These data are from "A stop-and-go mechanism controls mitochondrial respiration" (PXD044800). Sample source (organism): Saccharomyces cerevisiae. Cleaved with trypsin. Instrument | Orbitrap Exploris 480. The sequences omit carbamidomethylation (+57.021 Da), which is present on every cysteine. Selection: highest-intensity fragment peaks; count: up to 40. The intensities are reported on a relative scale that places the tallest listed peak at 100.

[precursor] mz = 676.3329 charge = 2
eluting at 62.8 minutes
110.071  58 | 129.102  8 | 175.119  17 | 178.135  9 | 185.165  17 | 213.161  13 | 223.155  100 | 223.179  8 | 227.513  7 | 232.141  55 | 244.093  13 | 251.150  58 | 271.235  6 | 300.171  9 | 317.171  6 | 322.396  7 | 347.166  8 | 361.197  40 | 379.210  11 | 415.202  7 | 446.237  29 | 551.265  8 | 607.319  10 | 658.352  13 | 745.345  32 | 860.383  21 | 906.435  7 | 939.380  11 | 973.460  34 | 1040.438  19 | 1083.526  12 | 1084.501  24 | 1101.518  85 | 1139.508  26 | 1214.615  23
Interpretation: HIQIDSPDVN[Deamidated]GR
ID confidence: 0.99
Also possible: none close
Chemical formula: C56H90N18O21
Mass error: -1.1 ppm
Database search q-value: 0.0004
Protein match: Mitochondrial inner membrane m-AAA protease component YTA10 (AFG3, P39925)
Protein positions: 454-465
Taxon: Saccharomyces cerevisiae
Measured neutral mass: 1350.651 Da
Order not shown by the fragments: S6-D8
Ions assigned: Imm-H (110.071); y1 (175.119); a2 (223.155); y2 (232.141); b2 (251.150); y3 (347.166); b3-H2O (361.197); b3 (379.210); y4 (446.237); y10++ (551.265); b5 (607.319); y7 (745.345); y8 (860.383); b8 (906.435); y9 (973.460); y10-NH3 (1084.501); y10 (1101.518); y11 (1214.615)